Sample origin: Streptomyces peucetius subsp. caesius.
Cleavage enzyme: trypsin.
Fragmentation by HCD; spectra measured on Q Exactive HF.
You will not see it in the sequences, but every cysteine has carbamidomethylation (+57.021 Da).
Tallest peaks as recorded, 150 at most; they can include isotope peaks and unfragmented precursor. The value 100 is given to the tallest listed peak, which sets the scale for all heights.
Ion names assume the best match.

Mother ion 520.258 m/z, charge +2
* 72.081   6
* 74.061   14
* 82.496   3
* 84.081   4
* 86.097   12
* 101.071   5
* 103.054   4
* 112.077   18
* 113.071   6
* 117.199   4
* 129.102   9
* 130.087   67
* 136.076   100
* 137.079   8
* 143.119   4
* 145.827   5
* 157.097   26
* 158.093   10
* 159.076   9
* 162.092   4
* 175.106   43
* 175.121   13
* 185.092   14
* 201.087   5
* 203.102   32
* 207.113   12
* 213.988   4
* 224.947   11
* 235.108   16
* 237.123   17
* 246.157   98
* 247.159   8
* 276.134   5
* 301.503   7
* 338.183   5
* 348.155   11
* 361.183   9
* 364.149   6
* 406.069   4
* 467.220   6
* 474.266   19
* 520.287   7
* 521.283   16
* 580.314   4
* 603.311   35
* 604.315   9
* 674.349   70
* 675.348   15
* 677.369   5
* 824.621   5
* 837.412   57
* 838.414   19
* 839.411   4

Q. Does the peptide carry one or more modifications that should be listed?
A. None to report.

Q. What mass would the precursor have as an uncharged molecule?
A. Applying (m/z − 1.00728) × 2 yields 1038.501 Da.

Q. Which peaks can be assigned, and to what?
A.
- y(1)+, 175.12
- y(2)+, 246.16
- y(3)+, 361.18
- y(4)+, 474.27
- y(5)+, 603.31
- y(6)+, 674.35
- y(7)+, 837.41
- b(2)+, 203.10
- y(1)-NH3+, 158.09
- b(2)-H2O+, 185.09
- b(3)-H2O+, 348.16
- a(1)+, 74.06
- a(2)+, 175.11
- internal-AE, 201.09
- internal-YA-CO, 207.11
- internal-YA, 235.11
- internal-YAE, 364.15
- immonium L/I, 86.10
- immonium Y, 136.08
- immonium Y isotope, 137.08
- y(2)+ isotope, 247.16
- y(5)+ isotope, 604.32
- y(6)+ isotope, 675.35
- y(7)+ isotope, 838.41
- y(7)+ 2nd isotope, 839.41

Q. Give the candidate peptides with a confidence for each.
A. TTYAELDAR
ID confidence: confident, 99%

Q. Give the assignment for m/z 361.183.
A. Peak at m/z 361.183, assigned y(3)+: the last 3 residues (DAR), charge 1+.

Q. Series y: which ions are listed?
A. y1, y2, y3, y4, y5, y6 and y7.

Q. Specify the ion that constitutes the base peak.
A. The ion at m/z 136.076 is immonium Y, corresponding to the immonium ion of tyrosine.

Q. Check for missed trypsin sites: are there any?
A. None were missed.